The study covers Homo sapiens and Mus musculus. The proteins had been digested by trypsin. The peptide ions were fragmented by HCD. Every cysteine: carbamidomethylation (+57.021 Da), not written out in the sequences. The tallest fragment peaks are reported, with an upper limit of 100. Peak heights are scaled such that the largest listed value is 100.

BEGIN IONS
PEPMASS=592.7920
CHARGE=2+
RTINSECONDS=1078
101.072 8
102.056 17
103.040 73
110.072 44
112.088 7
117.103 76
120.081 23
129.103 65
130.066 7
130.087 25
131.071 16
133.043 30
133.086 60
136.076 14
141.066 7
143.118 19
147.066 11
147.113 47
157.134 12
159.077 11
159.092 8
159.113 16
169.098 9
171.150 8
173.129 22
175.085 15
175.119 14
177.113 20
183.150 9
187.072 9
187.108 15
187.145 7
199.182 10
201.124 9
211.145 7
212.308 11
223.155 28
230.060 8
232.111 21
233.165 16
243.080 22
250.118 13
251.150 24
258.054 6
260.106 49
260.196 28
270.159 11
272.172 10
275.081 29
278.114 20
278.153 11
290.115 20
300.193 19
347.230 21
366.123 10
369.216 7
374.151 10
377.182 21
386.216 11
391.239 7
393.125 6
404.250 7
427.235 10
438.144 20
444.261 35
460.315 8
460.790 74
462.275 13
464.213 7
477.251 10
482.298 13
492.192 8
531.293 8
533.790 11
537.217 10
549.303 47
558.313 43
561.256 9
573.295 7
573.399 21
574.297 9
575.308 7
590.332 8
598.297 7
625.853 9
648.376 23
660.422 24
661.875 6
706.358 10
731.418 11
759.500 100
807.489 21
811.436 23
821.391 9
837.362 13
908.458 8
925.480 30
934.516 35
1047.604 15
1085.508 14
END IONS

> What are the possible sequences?
VCNYVSW[Oxidation]IK 0.90

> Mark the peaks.
- y1-18, 129.103
- b2, 260.106
- y4, 549.303
- y1, 147.113
- y3-18, 444.261
- y7, 925.480
- imm C(cam), 133.043
- y2, 260.196
- y1-17, 130.087
- y6, 811.436
- y5, 648.376
- a2, 232.111
- y8, 1085.508
- imm Y, 136.076
- y3, 462.275
- b3, 374.151
- b4, 537.217
- imm W, 159.092
- y7-17, 908.458
- y4-18, 531.293

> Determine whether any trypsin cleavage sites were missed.
No missed sites.

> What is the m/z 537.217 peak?
The m/z 537.217 peak is b4, meaning the first 4 residues (VCNY), charge 1+.